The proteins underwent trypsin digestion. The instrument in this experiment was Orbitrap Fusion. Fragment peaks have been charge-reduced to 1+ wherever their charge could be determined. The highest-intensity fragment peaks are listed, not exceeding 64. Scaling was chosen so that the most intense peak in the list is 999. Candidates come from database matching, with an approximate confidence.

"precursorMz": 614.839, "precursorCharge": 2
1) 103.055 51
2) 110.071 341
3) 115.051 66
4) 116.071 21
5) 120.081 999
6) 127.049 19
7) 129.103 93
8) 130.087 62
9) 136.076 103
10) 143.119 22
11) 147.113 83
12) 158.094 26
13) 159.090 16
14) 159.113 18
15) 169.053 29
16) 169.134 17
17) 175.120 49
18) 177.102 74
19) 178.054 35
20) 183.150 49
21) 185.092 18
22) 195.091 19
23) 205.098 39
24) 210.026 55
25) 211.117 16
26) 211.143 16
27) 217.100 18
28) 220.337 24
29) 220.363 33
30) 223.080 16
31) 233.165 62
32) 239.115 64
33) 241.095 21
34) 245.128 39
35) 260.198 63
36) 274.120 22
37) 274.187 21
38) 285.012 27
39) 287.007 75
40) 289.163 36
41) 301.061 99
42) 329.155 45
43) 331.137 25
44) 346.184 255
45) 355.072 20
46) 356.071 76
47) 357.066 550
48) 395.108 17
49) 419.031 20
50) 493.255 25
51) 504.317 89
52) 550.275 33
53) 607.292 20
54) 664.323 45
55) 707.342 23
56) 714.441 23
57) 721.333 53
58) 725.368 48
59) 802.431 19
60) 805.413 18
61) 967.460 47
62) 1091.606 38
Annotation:
y1 147.113
y2 260.198
y4 504.317
y6 714.441
y9 1091.606
b2 239.115
b6 725.368
y1-18 129.103
y1-17 130.087
b6-18 707.342
a2 211.117
int. PL-28 183.150
int. PL 211.143
int. PF 245.128
immonium H 110.071
immonium F 120.081
Assignment: HTFEPLPFLK
Posterior probability: 98%
Molecular formula: C61H89N13O14
Monoisotopic mass: 1227.6652 Da
Share of listed intensity explained: 46%
Bonds covered: 6 of 9
Stretches of unproven order: F3-E4, P5-L6, P7-F8